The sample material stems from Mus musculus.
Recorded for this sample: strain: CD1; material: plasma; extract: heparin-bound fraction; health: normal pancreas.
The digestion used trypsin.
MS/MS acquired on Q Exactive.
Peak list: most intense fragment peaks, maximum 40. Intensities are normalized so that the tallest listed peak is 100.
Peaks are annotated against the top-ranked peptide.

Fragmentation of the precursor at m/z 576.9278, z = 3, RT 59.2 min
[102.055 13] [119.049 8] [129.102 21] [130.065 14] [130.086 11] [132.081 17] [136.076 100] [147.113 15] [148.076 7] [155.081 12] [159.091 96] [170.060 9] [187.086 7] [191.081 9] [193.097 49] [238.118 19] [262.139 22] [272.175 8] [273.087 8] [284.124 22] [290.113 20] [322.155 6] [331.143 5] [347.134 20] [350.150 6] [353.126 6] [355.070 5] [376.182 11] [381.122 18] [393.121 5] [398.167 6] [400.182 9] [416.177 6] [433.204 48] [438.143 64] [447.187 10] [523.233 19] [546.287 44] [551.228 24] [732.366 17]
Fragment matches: 102.055: Imm-E; 129.102: y1-H2O; 130.086: y1-NH3; 136.076: Imm-Y; 147.113: y1; 155.081: int. PG; 159.091: Imm-W; 193.097: a1; 262.139: y2; 284.124: int. PGE; 322.155: int. YW-CO; 331.143: int. C[Carbamidomethyl]GL; 350.150: int. YW; 353.126: a2; 376.182: y3; 381.122: b2; 400.182: int. LGND; 416.177: y4-NH3; 433.204: y4; 438.143: b3; 447.187: int. PGEY; 523.233: a4; 546.287: y5; 551.228: b4; 732.366: y6
Top candidate: [Carbamidomethyl]-YC[Carbamidomethyl]GLPGEYWLGNDK, probable
Modifications: carbamidomethylation on the N-terminus and carbamidomethylation on C2 | Molecular formula: C78H109N19O24S | Calculated mass: 1727.7614 Da | Precursor neutral mass: 1727.762 Da | Order not shown by the fragments: Y1-C2, P5-Y8